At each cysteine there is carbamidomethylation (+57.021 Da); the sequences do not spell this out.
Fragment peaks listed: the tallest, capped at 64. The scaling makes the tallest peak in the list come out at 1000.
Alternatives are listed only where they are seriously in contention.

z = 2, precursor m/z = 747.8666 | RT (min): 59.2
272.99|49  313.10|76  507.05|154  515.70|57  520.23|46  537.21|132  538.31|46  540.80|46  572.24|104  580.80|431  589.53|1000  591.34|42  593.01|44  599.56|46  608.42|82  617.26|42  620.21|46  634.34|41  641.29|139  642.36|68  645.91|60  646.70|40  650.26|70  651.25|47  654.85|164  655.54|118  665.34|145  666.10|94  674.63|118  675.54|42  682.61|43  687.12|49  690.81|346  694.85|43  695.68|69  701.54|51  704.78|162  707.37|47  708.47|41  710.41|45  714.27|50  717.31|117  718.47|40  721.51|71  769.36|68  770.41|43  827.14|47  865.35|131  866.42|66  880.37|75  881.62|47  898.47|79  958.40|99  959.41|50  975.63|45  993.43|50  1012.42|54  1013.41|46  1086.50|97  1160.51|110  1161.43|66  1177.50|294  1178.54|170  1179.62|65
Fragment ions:
ion	m/z
y4	537.21
y5 +L	650.26
y7 +SQ	865.35
y8 +K	993.43
y9++ +S	540.80
y10 +P	1177.50
y10++	589.53
y11++ +M	654.85
y12++ +A	690.81
b7	717.31
b9 +QL	958.40
b10 +K	1086.50
b11++ +E	608.42
b12++ +N	665.34
y4-NH3	520.23
y10-NH3	1160.51
y10-H2O++	580.80
y4 iso1	538.31
b7 iso1	718.47
y7 iso1	866.42
b9 iso1	959.41
y10-NH3 iso1	1161.43
y10 iso1	1178.54
Leading candidate: DAMPSKSQLKENF - almost certain, 99%
Modifications: none; Molecular formula: C64H103N17O22S; Precursor error: +0.1 ppm; Explained intensity: 59%; Protein: Apoptosis-inducing factor 1 (aif1, Q10499); Location: 592-604; Measured neutral mass: 1493.719 Da

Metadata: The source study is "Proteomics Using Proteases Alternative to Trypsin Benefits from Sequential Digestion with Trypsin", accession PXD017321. The sample derives from Schizosaccharomyces pombe OY26. Sample details: strain: oy26; material: whole cell lysate; extract: in-gel digest with AspN. Proteolysis: Asp-N. Instrument: LTQ Orbitrap Elite; fragmentation: CID. Expect fragment mass errors of up to 0.5 m/z.